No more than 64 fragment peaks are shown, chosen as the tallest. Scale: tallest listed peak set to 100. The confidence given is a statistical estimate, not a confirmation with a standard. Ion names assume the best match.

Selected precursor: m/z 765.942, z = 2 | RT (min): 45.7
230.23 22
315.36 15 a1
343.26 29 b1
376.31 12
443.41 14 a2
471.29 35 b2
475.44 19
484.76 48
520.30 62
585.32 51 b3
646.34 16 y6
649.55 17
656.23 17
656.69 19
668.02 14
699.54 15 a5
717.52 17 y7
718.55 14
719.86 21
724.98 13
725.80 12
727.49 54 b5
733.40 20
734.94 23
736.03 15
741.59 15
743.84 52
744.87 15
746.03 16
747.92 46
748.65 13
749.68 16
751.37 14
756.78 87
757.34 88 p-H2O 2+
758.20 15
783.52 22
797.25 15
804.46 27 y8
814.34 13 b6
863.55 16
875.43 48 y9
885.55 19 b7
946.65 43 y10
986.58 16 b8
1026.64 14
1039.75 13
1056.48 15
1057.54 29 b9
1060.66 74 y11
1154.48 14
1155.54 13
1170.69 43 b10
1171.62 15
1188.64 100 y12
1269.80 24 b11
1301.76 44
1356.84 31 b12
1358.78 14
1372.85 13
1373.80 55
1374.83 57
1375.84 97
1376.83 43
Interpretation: [+229.1629]-LQNAASATALVSR
Certainty: 0.99
Competing matches: none found
Modifications: a TMT 6/10/11-plex tag on the N-terminus
Molecular formula: C62[13C]4H116N19[15N]O21
Theoretical neutral mass: 1529.8728 Da
Explained intensity: 42%
Protein: Transcriptional repressor p66 alpha (Gatad2a, Q8CHY6)
Location: 548-560
Taxon: Mus musculus
Measured neutral mass: 1529.869 Da
Residues whose order the peaks leave open: none

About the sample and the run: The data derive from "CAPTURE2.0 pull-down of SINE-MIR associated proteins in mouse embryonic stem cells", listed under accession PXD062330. In terms of species, the sample is from Mus musculus. Recorded for this sample: strain: embryonic stem cells; material: cells; extract: CAPTURE2.0 biotin pull-down (biotinylated dCas9 with MIR-targeting sgRNAs). The peptides result from digestion with trypsin. Mass spectrometer: Orbitrap Eclipse. Fragmentation method: CID. Low-resolution MS/MS; allow 0.5 m/z on fragment masses.